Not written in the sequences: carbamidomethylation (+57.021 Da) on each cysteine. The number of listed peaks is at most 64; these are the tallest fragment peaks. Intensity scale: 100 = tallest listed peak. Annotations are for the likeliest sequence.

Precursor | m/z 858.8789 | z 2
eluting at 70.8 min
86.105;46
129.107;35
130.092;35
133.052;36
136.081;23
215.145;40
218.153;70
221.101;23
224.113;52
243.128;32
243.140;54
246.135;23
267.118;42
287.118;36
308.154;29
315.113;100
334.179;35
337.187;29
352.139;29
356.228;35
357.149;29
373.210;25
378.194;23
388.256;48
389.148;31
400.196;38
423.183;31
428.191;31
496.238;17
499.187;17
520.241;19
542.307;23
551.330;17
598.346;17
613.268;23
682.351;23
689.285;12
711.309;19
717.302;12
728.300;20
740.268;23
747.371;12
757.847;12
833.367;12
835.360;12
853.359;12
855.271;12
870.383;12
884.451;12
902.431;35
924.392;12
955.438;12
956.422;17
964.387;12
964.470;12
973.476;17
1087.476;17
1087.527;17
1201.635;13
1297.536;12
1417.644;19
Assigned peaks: y(2) = 218.153, b(4) = 357.149, y(4) = 388.256, y(5) = 551.330, y(6) = 682.351, y(14)^2+ = 757.847, y(8) = 902.431, y(9)-17 = 956.422, y(9) = 973.476, y(10) = 1087.527, y(13) = 1417.644
Best hit: DSPGCINAGYMYGIAK
Match probability: 0.99
Formula: C74H113N19O24S2
Calculated mass: 1715.7647 Da
Mass error: -12.5 ppm
Explained intensity: 19%
Bond coverage: 10 of 15
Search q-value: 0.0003
Organism: Helicobacter pylori
Neutral mass: 1715.743 Da
Residues the ladder does not order: D1-S2, C5-I6, G9-Y10, G13-I14, A15-K16

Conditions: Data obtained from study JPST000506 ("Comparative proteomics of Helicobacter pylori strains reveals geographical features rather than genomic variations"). Conditions of this sample: organism: Helicobacter pylori. Peptides were produced with trypsin as the protease.